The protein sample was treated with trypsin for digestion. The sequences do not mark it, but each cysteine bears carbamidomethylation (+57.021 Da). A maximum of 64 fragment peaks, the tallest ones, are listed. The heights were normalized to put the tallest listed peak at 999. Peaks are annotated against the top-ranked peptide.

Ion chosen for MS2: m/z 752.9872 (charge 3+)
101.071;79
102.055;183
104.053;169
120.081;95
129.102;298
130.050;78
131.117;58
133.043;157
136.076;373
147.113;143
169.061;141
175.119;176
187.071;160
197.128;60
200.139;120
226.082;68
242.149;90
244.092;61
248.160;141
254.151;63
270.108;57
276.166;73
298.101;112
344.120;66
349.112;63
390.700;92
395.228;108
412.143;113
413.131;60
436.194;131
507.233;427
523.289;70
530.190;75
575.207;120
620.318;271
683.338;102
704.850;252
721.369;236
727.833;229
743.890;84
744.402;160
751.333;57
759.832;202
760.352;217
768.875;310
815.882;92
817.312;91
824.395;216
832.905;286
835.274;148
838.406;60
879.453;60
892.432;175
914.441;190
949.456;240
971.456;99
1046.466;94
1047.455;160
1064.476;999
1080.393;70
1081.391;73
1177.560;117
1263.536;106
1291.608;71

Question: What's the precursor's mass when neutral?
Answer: 2255.940 Da, where the mass equals 3 times (m/z − 1.00728).

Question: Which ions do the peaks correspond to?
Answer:
ion	m/z
y1	175.119
y2	276.166
y3	436.194
y4	507.233
y5	620.318
y6	721.369
y8	892.432
y9	949.456
y10	1064.476
y11	1177.560
y12	1291.608
b2	187.071
b10	1080.393
y10-H2O	1046.466
y10-NH3	1047.455
b2-H2O	169.061
a1	102.055
internal-N(deam)GGN	344.120
imm(M)	104.053
imm(C(cam))	133.043
b10 M+1	1081.391

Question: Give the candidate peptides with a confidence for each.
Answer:
  EGICGSCAMNIN(deam)GGNTLACTR (confidence 99%)

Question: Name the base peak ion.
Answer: m/z 1064.476: y10, the last 10 residues (NGGNTLACTR), charge 1+.

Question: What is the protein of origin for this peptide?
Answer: Succinate dehydrogenase [ubiquinone] iron-sulfur subunit, mitochondrial (Sdhb, Q9CQA3), residues 97 to 117.